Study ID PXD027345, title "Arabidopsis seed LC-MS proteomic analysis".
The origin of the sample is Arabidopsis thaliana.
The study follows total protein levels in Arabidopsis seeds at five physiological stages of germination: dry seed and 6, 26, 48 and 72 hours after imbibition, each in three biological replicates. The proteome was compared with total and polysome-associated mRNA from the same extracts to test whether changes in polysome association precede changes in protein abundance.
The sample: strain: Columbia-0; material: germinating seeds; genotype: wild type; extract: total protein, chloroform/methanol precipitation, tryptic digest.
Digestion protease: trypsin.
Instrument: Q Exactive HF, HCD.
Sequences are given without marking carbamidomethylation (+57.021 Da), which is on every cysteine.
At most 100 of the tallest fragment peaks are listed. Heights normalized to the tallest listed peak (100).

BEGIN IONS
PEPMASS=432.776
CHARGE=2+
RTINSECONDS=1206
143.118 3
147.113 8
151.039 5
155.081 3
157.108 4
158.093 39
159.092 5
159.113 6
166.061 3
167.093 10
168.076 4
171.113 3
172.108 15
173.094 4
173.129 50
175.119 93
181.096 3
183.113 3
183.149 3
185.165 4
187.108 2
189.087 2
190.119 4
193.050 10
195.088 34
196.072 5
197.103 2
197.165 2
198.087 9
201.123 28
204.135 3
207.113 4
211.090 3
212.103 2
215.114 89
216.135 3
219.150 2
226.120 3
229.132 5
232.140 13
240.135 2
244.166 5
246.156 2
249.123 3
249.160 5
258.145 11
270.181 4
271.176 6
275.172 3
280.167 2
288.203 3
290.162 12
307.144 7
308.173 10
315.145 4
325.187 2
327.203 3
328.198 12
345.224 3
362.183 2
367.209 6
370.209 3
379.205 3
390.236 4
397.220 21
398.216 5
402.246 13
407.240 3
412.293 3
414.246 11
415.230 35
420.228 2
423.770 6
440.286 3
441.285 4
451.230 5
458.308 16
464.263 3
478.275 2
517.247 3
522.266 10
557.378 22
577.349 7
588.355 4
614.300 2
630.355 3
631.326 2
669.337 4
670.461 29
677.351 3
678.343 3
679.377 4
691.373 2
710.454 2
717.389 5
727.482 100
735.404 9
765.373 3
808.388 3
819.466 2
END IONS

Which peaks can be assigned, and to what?
- 143.118: internal GL-CO
- 157.108: y1-H2O
- 158.093: y1-NH3
- 167.093: a2
- 171.113: internal GL
- 175.119: y1
- 195.088: b2
- 270.181: internal GLV
- 271.176: y2-NH3
- 288.203: y2
- 290.162: b3-H2O
- 308.173: b3
- 327.203: internal GLVG
- 407.240: b4
- 423.770: precursor-H2O 2+
- 441.285: y4-NH3
- 458.308: y4
- 464.263: b5
- 557.378: y5
- 577.349: b6
- 670.461: y6
- 710.454: y7-NH3
- 727.482: y7

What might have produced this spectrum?
* HGLVGLIR (confidence 0.99)